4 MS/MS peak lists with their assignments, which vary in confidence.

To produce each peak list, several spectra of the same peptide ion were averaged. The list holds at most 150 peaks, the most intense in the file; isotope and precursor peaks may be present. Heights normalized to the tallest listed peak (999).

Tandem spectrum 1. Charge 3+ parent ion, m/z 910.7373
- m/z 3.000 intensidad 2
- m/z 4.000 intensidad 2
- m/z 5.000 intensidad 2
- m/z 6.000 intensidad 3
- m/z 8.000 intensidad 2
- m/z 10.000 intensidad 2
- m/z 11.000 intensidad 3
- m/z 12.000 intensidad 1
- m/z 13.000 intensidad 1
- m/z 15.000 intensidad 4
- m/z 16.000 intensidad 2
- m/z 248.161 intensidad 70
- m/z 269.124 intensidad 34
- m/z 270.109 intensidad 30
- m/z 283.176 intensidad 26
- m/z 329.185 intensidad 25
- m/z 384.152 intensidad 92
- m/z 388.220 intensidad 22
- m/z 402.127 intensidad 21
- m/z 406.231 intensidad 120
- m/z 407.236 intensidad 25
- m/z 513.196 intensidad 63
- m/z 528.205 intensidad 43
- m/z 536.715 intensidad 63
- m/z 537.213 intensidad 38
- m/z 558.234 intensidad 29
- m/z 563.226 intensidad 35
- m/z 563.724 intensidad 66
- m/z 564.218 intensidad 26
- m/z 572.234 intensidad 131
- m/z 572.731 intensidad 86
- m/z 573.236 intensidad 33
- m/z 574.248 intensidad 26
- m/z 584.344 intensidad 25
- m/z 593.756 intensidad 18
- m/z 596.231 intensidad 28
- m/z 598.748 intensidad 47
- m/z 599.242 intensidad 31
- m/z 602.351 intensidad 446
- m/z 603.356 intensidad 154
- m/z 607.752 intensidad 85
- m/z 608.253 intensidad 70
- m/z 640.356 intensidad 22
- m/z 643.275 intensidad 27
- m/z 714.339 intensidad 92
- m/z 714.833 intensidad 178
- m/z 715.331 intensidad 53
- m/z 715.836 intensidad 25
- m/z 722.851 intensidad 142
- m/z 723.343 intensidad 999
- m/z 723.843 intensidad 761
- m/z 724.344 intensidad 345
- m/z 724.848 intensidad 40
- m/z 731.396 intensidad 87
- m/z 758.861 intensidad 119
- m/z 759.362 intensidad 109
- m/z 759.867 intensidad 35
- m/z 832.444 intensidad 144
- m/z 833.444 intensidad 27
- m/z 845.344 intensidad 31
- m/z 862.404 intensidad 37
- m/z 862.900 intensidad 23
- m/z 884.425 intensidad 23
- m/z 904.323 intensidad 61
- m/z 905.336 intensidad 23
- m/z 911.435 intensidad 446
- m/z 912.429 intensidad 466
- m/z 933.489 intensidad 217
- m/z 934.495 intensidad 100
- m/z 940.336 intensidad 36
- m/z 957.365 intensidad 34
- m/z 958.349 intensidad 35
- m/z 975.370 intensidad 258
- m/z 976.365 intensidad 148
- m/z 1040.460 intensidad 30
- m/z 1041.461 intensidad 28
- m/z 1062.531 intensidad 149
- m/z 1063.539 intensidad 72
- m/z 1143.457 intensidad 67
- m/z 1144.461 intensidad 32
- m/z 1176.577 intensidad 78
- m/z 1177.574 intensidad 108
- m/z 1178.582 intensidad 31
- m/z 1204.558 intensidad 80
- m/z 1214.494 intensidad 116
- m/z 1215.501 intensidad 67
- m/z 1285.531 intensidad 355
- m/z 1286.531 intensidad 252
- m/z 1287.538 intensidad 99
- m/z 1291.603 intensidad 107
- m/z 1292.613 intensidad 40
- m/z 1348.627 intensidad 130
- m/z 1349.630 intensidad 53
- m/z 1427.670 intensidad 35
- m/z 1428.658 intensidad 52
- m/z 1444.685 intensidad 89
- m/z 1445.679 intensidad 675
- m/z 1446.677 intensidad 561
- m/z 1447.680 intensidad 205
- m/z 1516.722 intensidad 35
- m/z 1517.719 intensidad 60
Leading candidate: GDDNKN[Deamidated]SGDAPAAAPGN[Deamidated]NETTEPVGTTK
P(correct): 45%
Next best: GDDNKN[Deamidated]SGDAPAAAPGNN[Deamidated]ETTEPVGTTK, probability 40%; GDDN[Deamidated]KNSGDAPAAAPGN[Deamidated]NETTEPVGTTK, probability 10%; GDDN[Deamidated]KNSGDAPAAAPGNN[Deamidated]ETTEPVGTTK, probability 5%
The peaks do not settle the modification site.
From protein: Intermembrane phospholipid transport system binding protein MlaD (mlaD, P64604)
Organism: Escherichia coli
Fragment ions (top candidate): 248.161 is y2+; 270.109 is int(PGN[Deamidated]); 384.152 is int(PGN[Deamidated]N); 388.220 is y4-H2O+; 402.127 is b4+; 406.231 is y4+; 407.236 is y4+ isotope; 513.196 is b5-NH3+; 528.205 is b11-NH3++; 536.715 is b11++; 537.213 is b11++ isotope; 563.226 is b12-H2O++; 563.724 is b12-NH3++; 564.218 is b12-NH3++ isotope; 572.234 is b12++; 572.731 is b12++ isotope; 573.236 is b12++ 2nd isotope; 584.344 is y6-H2O+; 598.748 is b13-H2O++; 599.242 is b13-NH3++; 602.351 is y6+; 603.356 is y6+ isotope; 607.752 is b13++; 608.253 is b13++ isotope; 643.275 is b14++; 714.339 is y14-H2O++; 714.833 is y14-NH3++; 715.331 is y14-NH3++ isotope; 715.836 is y14-NH3++ 2nd isotope; 723.343 is y14++; 723.843 is y14++ isotope; 724.344 is y14++ 2nd isotope; 724.848 is y14++ 3rd isotope; 731.396 is y7+; 758.861 is y15++; 759.362 is y15++ isotope; 759.867 is y15++ 2nd isotope; 832.444 is y8+; 833.444 is y8+ isotope; 904.323 is b9+; 905.336 is b9+ isotope; 933.489 is y9+; 934.495 is y9+ isotope; 957.365 is b10-H2O+; 958.349 is b10-NH3+; 975.370 is b10+; 976.365 is b10+ isotope; 1062.531 is y10+; 1063.539 is y10+ isotope; 1143.457 is b12+; 1144.461 is b12+ isotope; 1176.577 is y11+; 1177.574 is y11+ isotope; 1178.582 is y11+ 2nd isotope; 1214.494 is b13+; 1215.501 is b13+ isotope; 1285.531 is b14+; 1286.531 is b14+ isotope; 1287.538 is b14+ 2nd isotope; 1291.603 is y12+; 1292.613 is y12+ isotope; 1348.627 is y13+; 1349.630 is y13+ isotope; 1427.670 is y14-H2O+; 1428.658 is y14-NH3+; 1445.679 is y14+; 1446.677 is y14+ isotope; 1447.680 is y14+ 2nd isotope; 1516.722 is y15+; 1517.719 is y15+ isotope

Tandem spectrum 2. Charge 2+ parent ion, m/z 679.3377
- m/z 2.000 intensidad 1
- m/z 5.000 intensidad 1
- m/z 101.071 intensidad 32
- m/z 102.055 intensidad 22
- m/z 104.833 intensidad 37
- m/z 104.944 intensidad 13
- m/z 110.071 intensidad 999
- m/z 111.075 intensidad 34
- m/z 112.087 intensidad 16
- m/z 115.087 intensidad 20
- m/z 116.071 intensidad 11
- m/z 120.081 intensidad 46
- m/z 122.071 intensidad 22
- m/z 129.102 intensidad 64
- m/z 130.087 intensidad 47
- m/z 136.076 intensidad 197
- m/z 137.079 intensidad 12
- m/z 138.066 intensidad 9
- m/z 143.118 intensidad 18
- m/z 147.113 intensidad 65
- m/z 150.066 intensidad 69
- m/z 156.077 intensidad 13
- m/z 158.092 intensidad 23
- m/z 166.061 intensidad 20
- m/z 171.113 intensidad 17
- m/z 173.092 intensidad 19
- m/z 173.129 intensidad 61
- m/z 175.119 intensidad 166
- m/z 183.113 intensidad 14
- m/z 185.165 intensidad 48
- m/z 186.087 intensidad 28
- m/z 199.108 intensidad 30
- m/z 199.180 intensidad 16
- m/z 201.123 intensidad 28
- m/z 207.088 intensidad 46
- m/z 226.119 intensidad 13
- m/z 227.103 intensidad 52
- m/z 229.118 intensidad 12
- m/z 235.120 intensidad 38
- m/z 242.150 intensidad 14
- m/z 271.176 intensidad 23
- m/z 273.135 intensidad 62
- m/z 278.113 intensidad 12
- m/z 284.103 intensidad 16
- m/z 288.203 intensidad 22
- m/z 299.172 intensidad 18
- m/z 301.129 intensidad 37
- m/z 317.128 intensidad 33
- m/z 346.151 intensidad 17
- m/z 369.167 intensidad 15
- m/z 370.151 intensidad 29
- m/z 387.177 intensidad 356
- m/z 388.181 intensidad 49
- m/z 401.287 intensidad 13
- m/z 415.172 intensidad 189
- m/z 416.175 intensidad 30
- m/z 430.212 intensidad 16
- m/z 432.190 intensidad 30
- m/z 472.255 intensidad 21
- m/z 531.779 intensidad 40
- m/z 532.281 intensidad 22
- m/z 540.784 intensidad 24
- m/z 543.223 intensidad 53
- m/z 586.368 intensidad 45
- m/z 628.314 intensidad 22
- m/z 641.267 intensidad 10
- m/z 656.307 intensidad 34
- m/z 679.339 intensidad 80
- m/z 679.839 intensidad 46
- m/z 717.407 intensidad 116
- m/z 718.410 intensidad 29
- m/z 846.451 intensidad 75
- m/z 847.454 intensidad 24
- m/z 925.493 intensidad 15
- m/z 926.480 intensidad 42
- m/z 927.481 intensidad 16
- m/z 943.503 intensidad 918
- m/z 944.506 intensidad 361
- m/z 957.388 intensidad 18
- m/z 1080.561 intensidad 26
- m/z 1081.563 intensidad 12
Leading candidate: GGYHPEMGQILR
P(correct): 99%
Molecular formula: C59H92N18O17S
Explained intensity: 84%
Bond coverage: 8 of 11
From protein: Leu/Ile/Val-binding protein (livJ, P0AD96)
Organism: Escherichia coli
Fragment ions: 101.071 is Imm-Q; 102.055 is Imm-E; 110.071 is Imm-H; 111.075 is Imm-H isotope; 112.087 is Imm-R-NH3; 136.076 is Imm-Y; 137.079 is Imm-Y isotope; 158.092 is y1-NH3+; 175.119 is y1+; 186.087 is int(GQ); 199.108 is int(PE-CO); 227.103 is int(PE); 235.120 is int(HP); 242.150 is int(QI); 271.176 is y2-NH3+; 273.135 is int(YH-CO); 278.113 is b3+; 288.203 is y2+; 299.172 is int(GQI); 301.129 is int(YH); 317.128 is int(MGQ); 387.177 is a4+; 388.181 is a4+ isotope; 401.287 is y3+; 415.172 is b4+; 416.175 is b4+ isotope; 430.212 is int(MGQI); 472.255 is y8++; 531.779 is y9-H2O++; 532.281 is y9-H2O++ isotope; 540.784 is y9++; 543.223 is int(PEMGQ); 586.368 is y5+; 641.267 is b6+; 656.307 is int(PEMGQI); 679.339 is precursor++; 679.839 is precursor++ isotope; 717.407 is y6+; 718.410 is y6+ isotope; 846.451 is y7+; 847.454 is y7+ isotope; 925.493 is y8-H2O+; 926.480 is y8-NH3+; 927.481 is y8-NH3+ isotope; 943.503 is y8+; 944.506 is y8+ isotope; 957.388 is b9+; 1080.561 is y9+; 1081.563 is y9+ isotope

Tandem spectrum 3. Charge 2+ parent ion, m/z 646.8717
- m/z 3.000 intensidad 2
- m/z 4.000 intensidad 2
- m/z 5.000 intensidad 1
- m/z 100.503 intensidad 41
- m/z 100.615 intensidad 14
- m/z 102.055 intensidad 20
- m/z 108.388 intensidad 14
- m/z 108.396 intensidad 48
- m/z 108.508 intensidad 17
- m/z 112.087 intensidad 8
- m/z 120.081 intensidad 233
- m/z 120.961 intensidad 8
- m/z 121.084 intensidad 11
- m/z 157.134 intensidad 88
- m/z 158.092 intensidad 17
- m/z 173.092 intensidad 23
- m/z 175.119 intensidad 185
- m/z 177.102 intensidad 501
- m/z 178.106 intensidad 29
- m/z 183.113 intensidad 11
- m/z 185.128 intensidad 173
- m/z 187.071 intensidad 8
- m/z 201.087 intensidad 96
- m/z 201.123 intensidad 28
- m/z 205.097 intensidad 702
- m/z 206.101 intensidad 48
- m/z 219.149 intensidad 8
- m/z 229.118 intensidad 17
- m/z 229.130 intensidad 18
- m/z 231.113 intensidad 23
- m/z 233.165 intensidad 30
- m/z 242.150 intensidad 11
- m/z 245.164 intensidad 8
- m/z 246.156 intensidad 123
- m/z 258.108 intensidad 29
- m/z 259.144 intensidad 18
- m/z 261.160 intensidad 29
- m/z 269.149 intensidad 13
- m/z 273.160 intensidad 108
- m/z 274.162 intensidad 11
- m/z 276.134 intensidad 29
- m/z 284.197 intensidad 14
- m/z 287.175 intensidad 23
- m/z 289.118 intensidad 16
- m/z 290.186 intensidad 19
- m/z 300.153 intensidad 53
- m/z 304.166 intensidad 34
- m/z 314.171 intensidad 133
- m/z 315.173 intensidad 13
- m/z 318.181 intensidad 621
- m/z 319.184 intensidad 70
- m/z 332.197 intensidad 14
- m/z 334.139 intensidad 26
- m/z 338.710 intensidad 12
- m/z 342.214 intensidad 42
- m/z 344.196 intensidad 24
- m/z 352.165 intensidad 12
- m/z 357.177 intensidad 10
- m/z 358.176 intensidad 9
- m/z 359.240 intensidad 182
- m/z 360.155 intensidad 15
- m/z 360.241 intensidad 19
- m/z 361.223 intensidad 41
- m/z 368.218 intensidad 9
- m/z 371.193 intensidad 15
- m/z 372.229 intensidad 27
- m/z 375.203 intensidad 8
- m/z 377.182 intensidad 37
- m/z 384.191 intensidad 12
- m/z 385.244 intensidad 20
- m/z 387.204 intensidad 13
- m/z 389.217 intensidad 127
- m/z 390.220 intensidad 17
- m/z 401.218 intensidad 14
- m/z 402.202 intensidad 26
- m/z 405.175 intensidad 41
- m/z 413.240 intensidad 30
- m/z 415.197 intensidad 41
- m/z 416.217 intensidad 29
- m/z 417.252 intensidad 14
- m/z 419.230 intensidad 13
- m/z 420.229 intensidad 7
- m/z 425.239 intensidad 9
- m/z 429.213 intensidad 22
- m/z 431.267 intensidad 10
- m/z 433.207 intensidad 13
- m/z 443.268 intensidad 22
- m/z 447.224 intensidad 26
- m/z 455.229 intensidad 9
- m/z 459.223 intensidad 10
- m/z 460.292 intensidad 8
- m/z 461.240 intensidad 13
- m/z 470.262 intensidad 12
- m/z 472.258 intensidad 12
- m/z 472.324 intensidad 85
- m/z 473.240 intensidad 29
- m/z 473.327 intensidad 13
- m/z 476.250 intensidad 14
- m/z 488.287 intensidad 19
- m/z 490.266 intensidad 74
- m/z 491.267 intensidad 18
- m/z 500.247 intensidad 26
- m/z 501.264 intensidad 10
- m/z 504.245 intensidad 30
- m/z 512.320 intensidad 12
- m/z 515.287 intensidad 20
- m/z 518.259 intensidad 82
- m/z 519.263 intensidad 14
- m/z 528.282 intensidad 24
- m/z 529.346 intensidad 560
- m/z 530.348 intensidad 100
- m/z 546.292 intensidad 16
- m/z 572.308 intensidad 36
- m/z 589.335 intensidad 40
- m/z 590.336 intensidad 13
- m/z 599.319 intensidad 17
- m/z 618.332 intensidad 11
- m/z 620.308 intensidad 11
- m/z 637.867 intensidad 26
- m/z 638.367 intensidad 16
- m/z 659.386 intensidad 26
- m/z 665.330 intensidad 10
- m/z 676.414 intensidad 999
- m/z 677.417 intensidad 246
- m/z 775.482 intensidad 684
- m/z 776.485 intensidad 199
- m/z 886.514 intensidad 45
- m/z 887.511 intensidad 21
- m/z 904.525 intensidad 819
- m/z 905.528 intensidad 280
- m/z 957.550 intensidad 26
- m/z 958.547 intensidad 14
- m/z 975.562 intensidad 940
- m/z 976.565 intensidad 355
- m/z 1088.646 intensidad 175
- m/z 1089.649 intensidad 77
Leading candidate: GFLAEVFGILAR
P(correct): 99%
Molecular formula: C62H97N15O15
Explained intensity: 89%
Bond coverage: 10 of 11
From protein: Lysine-sensitive aspartokinase 3 (lysC, P08660)
Organism: Escherichia coli
Fragment ions: 102.055 is Imm-E; 112.087 is Imm-R-NH3; 120.081 is Imm-F; 121.084 is Imm-F isotope; 157.134 is int(LA-CO); 158.092 is y1-NH3+; 173.092 is int(AE-CO); 175.119 is y1+; 177.102 is a2+; 178.106 is a2+ isotope; 185.128 is int(LA); 201.087 is int(AE); 201.123 is int(EV-CO); 205.097 is b2+; 206.101 is b2+ isotope; 229.118 is int(EV); 229.130 is y2-NH3+; 233.165 is int(FL-CO); 246.156 is y2+; 261.160 is int(FL); 284.197 is int(GIL); 290.186 is a3+; 300.153 is int(AEV); 304.166 is int(VFG); 314.171 is int(LAE); 315.173 is int(LAE) isotope; 318.181 is b3+; 319.184 is b3+ isotope; 332.197 is int(FLA); 338.710 is y6++; 342.214 is y3-NH3+; 359.240 is y3+; 360.241 is y3+ isotope; 361.223 is a4+; 389.217 is b4+; 390.220 is b4+ isotope; 413.240 is int(LAEV); 417.252 is int(VFGI); 431.267 is int(FGIL); 433.207 is int(EVFG); 447.224 is int(AEVF); 461.240 is int(FLAE); 472.324 is y4+; 473.327 is y4+ isotope; 488.287 is y9++; 490.266 is a5+; 491.267 is a5+ isotope; 500.247 is b5-H2O+; 512.320 is y5-NH3+; 518.259 is b5+; 519.263 is b5+ isotope; 529.346 is y5+; 530.348 is y5+ isotope; 599.319 is b6-H2O+; 637.867 is precursor-H2O++; 638.367 is precursor-H2O++ isotope; 659.386 is y6-NH3+; 676.414 is y6+; 677.417 is y6+ isotope; 775.482 is y7+; 776.485 is y7+ isotope; 886.514 is y8-H2O+; 887.511 is y8-H2O+ isotope; 904.525 is y8+; 905.528 is y8+ isotope; 957.550 is y9-H2O+; 958.547 is y9-H2O+ isotope; 975.562 is y9+; 976.565 is y9+ isotope; 1088.646 is y10+; 1089.649 is y10+ isotope

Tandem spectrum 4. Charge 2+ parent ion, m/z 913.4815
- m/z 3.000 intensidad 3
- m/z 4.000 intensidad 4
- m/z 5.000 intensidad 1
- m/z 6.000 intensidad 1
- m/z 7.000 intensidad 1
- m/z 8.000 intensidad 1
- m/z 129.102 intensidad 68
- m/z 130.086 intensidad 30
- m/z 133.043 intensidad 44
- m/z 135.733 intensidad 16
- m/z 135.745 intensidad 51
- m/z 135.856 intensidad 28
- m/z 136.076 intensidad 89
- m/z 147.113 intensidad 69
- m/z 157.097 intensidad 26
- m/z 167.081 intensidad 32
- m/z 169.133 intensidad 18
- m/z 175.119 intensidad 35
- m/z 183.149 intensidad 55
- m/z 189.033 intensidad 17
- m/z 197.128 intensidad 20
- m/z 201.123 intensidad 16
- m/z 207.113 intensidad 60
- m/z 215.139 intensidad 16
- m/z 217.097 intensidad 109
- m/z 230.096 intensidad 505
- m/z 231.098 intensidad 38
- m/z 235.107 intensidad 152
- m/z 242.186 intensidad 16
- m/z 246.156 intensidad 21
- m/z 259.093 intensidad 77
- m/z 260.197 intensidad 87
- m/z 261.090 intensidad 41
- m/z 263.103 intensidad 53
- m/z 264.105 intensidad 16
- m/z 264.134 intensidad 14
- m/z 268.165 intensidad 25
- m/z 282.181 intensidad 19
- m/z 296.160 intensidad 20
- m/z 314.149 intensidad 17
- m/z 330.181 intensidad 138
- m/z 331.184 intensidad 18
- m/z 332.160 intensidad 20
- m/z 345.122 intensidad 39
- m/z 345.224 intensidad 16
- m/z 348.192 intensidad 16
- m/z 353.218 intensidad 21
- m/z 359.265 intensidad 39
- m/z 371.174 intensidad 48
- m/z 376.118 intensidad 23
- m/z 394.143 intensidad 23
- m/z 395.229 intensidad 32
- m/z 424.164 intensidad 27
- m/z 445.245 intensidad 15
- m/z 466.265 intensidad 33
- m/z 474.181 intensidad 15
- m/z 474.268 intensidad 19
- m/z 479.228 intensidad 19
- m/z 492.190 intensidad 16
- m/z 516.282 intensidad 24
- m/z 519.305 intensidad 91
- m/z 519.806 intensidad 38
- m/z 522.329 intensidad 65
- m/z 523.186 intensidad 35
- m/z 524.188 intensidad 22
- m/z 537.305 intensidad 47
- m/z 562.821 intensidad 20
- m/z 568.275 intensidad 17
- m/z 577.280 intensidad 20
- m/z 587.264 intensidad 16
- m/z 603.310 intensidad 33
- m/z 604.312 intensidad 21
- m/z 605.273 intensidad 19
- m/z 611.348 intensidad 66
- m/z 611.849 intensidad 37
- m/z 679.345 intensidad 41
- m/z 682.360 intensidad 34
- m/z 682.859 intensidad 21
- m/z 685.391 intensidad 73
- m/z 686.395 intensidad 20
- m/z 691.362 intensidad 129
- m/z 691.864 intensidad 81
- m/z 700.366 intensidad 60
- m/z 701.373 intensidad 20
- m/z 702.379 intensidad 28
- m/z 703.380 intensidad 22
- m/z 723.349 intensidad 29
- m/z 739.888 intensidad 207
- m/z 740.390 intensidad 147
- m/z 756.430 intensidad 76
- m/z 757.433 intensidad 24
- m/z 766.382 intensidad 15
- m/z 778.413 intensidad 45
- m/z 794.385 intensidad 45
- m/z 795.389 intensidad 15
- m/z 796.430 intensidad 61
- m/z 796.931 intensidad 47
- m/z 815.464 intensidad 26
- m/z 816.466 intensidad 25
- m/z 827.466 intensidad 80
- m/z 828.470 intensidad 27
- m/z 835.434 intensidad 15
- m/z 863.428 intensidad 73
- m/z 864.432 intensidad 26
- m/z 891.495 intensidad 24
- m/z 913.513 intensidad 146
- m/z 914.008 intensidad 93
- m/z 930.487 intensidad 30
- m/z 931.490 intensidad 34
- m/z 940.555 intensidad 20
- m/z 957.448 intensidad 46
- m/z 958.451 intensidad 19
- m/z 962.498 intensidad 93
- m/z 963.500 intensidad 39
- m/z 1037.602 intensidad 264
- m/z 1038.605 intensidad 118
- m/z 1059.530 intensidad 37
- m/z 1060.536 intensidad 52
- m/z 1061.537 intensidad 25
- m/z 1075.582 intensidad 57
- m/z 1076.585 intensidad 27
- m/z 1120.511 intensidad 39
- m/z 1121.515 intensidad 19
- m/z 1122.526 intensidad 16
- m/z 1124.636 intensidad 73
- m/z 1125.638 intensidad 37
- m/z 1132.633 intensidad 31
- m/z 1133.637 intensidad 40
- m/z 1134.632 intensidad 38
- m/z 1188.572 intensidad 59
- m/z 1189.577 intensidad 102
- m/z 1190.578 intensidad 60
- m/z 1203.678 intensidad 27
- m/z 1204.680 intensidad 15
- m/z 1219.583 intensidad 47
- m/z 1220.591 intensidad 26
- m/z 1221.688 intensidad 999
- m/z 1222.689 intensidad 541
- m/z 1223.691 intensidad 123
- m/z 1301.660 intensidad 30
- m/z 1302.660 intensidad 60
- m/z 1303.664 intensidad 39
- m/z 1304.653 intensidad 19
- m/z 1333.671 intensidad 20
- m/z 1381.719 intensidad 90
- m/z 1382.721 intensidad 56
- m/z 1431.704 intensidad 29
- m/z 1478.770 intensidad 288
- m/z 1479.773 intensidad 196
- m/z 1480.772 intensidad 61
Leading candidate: FSLPC[Carbamidomethyl]PSPLAAYYVLK
P(correct): 99%
Molecular formula: C88H132N18O22S
Explained intensity: 63%
Bond coverage: 14 of 15
From protein: Anthranilate synthase component 1 (trpE, P00895)
Organism: Escherichia coli
Fragment ions: 129.102 is y1-H2O+; 130.086 is y1-NH3+; 133.043 is Imm-C(cam); 136.076 is Imm-Y; 147.113 is y1+; 201.123 is int(SL); 207.113 is a2+; 217.097 is b2-H2O+; 235.107 is b2+; 242.186 is y2-H2O+; 260.197 is y2+; 282.181 is int(PLA); 330.181 is b3-H2O+; 331.184 is b3-H2O+ isotope; 345.122 is int(C[Carbamidomethyl]PS); 348.192 is b3+; 353.218 is int(PLAA); 359.265 is y3+; 371.174 is int(LPC[Carbamidomethyl]); 395.229 is int(PSPL); 445.245 is b4+; 466.265 is int(PSPLA); 516.282 is int(PLAAY); 519.305 is y9++; 519.806 is y9++ isotope; 522.329 is y4+; 537.305 is int(PSPLAA); 562.821 is y10++; 577.280 is a5+; 587.264 is b5-H2O+; 605.273 is b5+; 611.348 is y11++; 611.849 is y11++ isotope; 679.345 is int(PLAAYY); 682.360 is y12-H2O++; 682.859 is y12-H2O++ isotope; 685.391 is y5+; 686.395 is y5+ isotope; 691.362 is y12++; 691.864 is y12++ isotope; 739.888 is y13++; 740.390 is y13++ isotope; 756.430 is y6+; 757.433 is y6+ isotope; 796.430 is y14++; 796.931 is y14++ isotope; 827.466 is y7+; 828.470 is y7+ isotope; 940.555 is y8+; 1037.602 is y9+; 1038.605 is y9+ isotope; 1124.636 is y10+; 1125.638 is y10+ isotope; 1203.678 is y11-H2O+; 1204.680 is y11-H2O+ isotope; 1221.688 is y11+; 1222.689 is y11+ isotope; 1223.691 is y11+ 2nd isotope; 1381.719 is y12+; 1382.721 is y12+ isotope; 1478.770 is y13+; 1479.773 is y13+ isotope; 1480.772 is y13+ 2nd isotope

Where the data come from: The origin of the sample is Escherichia coli. Precursors were fragmented using HCD.